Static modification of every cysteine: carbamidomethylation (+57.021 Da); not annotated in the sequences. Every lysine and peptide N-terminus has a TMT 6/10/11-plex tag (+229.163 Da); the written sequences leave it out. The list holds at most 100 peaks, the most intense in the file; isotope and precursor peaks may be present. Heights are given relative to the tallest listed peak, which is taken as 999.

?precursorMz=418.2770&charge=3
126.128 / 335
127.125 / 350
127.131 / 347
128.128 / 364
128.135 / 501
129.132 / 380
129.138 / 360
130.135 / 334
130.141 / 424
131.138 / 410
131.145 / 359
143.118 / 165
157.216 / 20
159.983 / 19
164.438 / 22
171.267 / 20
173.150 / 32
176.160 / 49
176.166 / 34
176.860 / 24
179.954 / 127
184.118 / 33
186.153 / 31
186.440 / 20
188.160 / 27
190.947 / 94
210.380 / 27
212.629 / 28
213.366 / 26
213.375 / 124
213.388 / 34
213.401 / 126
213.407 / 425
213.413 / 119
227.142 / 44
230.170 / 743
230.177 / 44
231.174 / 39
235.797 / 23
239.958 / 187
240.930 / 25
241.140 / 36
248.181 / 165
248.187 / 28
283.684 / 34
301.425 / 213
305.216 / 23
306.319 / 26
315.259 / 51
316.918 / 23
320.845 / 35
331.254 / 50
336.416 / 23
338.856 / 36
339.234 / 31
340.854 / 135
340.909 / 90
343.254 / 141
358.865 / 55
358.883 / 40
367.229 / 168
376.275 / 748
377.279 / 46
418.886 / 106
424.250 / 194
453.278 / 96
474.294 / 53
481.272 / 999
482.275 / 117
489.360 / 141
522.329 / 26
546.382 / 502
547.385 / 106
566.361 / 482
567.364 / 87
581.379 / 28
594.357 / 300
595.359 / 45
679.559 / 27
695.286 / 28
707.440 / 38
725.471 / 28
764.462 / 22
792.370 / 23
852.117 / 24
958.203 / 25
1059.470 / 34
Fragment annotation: 376.275 (y(1)), 489.360 (y(2)), 546.382 (y(3)), 367.229 (b(1)), 184.118 (b(1)^2+), 424.250 (b(2)), 212.629 (b(2)^2+), 481.272 (b(3)), 241.140 (b(3)^2+), 594.357 (b(4)), 707.440 (b(5)), 764.462 (b(6)), 339.234 (a(1)), 453.278 (a(3)), 566.361 (a(4)), 230.170 (cleaved tag), 126.128 (reporter), 127.125 (reporter), 127.131 (reporter), 128.128 (reporter), 128.135 (reporter), 129.132 (reporter), 129.138 (reporter), 130.135 (reporter), 130.141 (reporter), 131.138 (reporter), 131.145 (reporter), 231.174 (cleaved tag 13C), 377.279 (y(1) 13C), 482.275 (b(3) 13C), 547.385 (y(3) 13C), 567.364 (a(4) 13C), 595.359 (b(4) 13C)
Candidate: HGGLLGIK - 99%
Modifications: only the fixed ones
Formula: C52[13C]8H103N13[15N]2O13
Calculated mass: 1251.8069 Da
Error: +1.8 ppm
Bonds covered: 7 of 7
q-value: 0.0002
Source protein: B-TFIID TATA-box binding protein associated factor 1 (Btaf1, E9QAE3)
Position in protein: 406-413
Organism: Mus musculus
Order not fixed by the main ion series: none

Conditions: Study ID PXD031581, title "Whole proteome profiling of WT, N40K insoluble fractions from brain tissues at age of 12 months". The sample material stems from Mus musculus. Sample conditions: run type: fraction series; material: hippocampus; time: 12 months of age; extract: RIPA-insoluble fraction (8 M urea, 2% SDS); tmt mix: wild type and N40K transgenic; fraction: 30. Protease: trypsin. The instrument in this experiment was Q Exactive HF; ions were fragmented by HCD.